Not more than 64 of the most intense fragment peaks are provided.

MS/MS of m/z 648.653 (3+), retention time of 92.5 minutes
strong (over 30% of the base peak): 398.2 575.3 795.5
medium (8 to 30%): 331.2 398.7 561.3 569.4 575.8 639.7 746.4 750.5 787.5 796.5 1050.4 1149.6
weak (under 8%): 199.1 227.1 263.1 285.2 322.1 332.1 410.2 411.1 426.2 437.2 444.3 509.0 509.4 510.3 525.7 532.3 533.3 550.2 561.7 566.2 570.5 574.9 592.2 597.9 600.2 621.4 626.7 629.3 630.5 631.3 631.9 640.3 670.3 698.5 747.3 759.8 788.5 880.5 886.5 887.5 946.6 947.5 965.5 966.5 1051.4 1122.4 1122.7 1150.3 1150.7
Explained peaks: 569.4 -> y5, 698.5 -> y6 +E, 795.5 -> y7 +P, 398.2 -> y7++, 597.9 -> y11++, 437.2 -> b3 +FC(cam)E, 550.2 -> b4 +I, 621.4 -> b5 +A, 750.5 -> b6 +E, 1050.4 -> b9 +GDQ, 525.7 -> b9++, 1149.6 -> b10 +V, 575.3 -> b10++, 532.3 -> b4-H2O, 570.5 -> y5 isotope, 796.5 -> y7 isotope, 1051.4 -> b9 isotope
Candidate: FC(cam)EIAEGDQVPEPLAIR (0.99)
Modified residues: carbamidomethylation on C2 | Share of listed intensity explained: 63% | Backbone bonds with an ion: 8 of 16 | Precursor neutral mass: 1942.937 Da

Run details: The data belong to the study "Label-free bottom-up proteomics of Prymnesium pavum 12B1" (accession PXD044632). Sample species: Prymnesium parvum. The sample: strain: 12B1; material: lyophilized cell pellet; extract: tryptic peptides (urea/SDS lysate). The protein sample was treated with trypsin for digestion. MS instrument: Orbitrap Fusion | fragmentation: CID. Fragment tolerance: 0.5 m/z.